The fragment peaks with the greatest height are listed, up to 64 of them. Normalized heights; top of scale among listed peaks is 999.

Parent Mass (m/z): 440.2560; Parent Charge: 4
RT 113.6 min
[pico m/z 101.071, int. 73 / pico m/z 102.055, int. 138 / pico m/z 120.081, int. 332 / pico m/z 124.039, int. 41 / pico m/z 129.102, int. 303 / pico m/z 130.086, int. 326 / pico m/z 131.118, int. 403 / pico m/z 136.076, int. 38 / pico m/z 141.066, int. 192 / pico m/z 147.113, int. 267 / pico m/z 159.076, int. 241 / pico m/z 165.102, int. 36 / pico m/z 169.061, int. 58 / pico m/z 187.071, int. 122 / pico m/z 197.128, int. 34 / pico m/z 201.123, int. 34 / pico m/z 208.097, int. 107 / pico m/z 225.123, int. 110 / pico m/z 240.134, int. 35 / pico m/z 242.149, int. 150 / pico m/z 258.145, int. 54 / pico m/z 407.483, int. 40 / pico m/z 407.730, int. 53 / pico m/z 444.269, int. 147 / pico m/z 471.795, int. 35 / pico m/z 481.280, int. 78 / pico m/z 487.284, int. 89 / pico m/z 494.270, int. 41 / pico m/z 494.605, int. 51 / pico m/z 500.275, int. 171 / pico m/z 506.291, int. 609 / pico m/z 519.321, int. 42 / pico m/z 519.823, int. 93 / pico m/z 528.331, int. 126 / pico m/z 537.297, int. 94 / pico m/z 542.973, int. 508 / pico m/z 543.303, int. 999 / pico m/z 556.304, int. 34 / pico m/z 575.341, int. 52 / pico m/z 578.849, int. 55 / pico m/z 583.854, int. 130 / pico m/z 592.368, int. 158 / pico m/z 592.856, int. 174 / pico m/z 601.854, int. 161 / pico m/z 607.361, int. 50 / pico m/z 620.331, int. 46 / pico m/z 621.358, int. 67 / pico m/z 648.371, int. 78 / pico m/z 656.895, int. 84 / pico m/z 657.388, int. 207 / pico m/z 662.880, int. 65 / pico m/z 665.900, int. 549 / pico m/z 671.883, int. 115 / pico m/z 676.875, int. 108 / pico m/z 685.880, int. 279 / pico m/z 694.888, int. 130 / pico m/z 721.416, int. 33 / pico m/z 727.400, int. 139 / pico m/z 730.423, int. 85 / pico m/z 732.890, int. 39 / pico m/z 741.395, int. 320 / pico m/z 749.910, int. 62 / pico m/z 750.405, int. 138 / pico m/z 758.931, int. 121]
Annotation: 147.11 = y1+ +K; 471.80 = y7++; 528.33 = y8++ +L; 592.37 = y9++ +Q; 665.90 = y10++ +F; 444.27 = y10+++; 730.42 = y11++ +E; 487.28 = y11+++; 758.93 = y12++ +G; 506.29 = y12+++; 242.15 = b2+ +LQ; 543.30 = b9++; 621.36 = b10++ +R; 129.10 = y1-H2O+; 130.09 = y1-NH3+; 258.15 = y2-H2O+; 500.28 = y4-NH3+; 519.82 = y8-NH3++; 583.85 = y9-NH3++; 656.90 = y10-H2O++; 657.39 = y10-NH3++; 721.42 = y11-H2O++; 225.12 = b2-NH3+; 676.88 = b11-NH3++; 159.08 = int. GE-CO; 169.06 = int. GE-H2O; 187.07 = int. GE; 101.07 = immonium Q; 102.06 = immonium E; 120.08 = immonium F
Putative peptide: LQGEFQLRLRQLEK
Probability correct: 99%
PTMs: none
Chemical formula: C78H132N24O22
Monoisotopic mass: 1756.9948 Da
Precursor error: +0.1 ppm
Cleavages seen: 9 of 13
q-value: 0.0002
Protein match: Cytoplasmic dynein 1 heavy chain 1 (DYNC1H1, Q14204)
Organism: Homo sapiens
Observed mass: 1756.995 Da
Order not fixed by the main ion series: L1-Q2, R8-L9, Q11-E13

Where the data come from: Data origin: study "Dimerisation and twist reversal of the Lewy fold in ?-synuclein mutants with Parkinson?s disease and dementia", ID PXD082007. Sample: Homo sapiens. Sample details: material: brain; extract: sarkosyl-insoluble fraction; clinical group: Parkinson's disease; method: label-free LC-MS/MS, Q Exactive Plus. The protease here was trypsin. The method of fragmentation was HCD.